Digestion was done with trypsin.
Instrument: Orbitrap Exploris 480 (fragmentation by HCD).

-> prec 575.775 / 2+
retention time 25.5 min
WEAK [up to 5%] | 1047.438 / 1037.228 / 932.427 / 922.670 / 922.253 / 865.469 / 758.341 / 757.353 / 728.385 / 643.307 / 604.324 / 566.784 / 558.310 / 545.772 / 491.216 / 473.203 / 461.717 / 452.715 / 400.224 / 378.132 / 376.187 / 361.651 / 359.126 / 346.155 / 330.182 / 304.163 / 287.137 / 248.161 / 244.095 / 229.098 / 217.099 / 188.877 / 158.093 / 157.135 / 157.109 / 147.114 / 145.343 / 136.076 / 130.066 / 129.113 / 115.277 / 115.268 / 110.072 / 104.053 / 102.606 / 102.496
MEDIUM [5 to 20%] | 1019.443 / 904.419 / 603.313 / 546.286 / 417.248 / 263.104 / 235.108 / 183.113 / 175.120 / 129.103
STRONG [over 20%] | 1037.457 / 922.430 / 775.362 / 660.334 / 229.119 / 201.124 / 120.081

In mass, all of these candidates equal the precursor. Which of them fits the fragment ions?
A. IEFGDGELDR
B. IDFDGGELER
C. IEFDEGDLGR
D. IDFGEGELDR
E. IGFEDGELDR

Candidate B. Matching the b and y ions to the spectrum gives 2 for A, 13 for B, 2 for C, 7 for D and 2 for E.

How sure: very strong
Assigned peaks:
660.334  y(6)
922.430  y(8)
1037.457  y(9)
775.362  y(7)
120.081  imm(F)
229.119  b(2)
201.124  a(2)
175.120  y(1)
603.313  y(5)
235.108  int. DF-CO
263.104  int. DF
417.248  y(3)
546.286  y(4)
1019.443  y(9)-H2O
904.419  y(8)-H2O
378.132  int. DFD
757.353  y(7)-H2O
304.163  y(2)
452.715  y(8)-H2O^2
491.216  b(4)
758.341  y(7)-NH3
461.717  y(8)^2
376.187  b(3)
643.307  y(6)-NH3
158.093  y(1)-NH3
473.203  b(4)-H2O
400.224  y(3)-NH3
287.137  y(2)-NH3
157.109  y(1)-H2O
244.095  int. GGE
129.113  imm(R)